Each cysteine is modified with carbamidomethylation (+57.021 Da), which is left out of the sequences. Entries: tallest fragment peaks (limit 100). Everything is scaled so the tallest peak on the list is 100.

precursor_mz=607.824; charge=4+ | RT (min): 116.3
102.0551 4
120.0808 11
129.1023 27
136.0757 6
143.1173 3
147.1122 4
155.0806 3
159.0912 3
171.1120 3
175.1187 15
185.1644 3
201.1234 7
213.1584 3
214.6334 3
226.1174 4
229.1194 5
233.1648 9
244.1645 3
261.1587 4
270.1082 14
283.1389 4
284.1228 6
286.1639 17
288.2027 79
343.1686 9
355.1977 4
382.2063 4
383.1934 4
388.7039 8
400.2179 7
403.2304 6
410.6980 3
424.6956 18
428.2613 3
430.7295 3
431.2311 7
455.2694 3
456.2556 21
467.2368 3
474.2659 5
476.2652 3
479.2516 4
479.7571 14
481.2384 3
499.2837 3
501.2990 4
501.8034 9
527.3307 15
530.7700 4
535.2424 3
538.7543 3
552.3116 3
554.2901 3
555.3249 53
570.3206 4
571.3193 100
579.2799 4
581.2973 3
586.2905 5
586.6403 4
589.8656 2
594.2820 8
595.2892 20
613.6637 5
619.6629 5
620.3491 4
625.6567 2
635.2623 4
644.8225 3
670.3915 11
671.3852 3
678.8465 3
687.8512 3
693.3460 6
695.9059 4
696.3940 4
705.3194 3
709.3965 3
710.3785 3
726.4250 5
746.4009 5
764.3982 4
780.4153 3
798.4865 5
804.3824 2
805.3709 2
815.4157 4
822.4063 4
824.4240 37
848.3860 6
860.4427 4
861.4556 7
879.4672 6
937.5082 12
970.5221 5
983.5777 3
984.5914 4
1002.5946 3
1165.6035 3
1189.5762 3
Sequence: ARDIVPGDIVEVAVGDKVPADIR, carrying an aluminium ion in place of three protons (+23.958 Da) at an undetermined site
Probability correct: 45%
Alternative assignments: ARDIVPGDIVEVAVGDKVPADLR plus an aluminium ion in place of three protons (+23.958 Da), site not determined 45%
Observed mass: 2427.267 Da
Interpreted peaks (top candidate): 143.1173 is int. VA-CO; 155.0806 is int. PG; 171.1120 is int. VA; 175.1187 is y1; 185.1644 is int. IV-CO; 213.1584 is int. IV; 229.1194 is y4-NH3++; 270.1082 is int. PGD; 284.1228 is int. PAD; 286.1639 is y5++; 288.2027 is y2; 343.1686 is b3; 355.1977 is b7++; 383.1934 is int. PGDI; 400.2179 is int. VGDK; 403.2304 is y3; 428.2613 is a4; 456.2556 is b4; 474.2659 is y4; 527.3307 is a5; 554.2901 is y5-NH3; 555.3249 is b5; 571.3193 is y5; 586.2905 is b11-H2O++; 595.2892 is b11++; 620.3491 is y12++; 635.2623 is int. PGDIVE[Cation:Al]; 644.8225 is b12++; 670.3915 is y6; 687.8512 is y13-H2O++; 709.3965 is b7; 746.4009 is y14++; 798.4865 is y7; 824.4240 is b8; 860.4427 is y16++; 937.5082 is b9; 970.5221 is y9; 1189.5762 is b11

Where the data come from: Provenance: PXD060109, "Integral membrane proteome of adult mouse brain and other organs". This sample is of Mus musculus origin. Recorded for this sample: genotype: wild type; material: skeletal muscle; extract: integral membrane fraction (carbonate-extracted); time: adult. The peptides come from proteins digested with trypsin.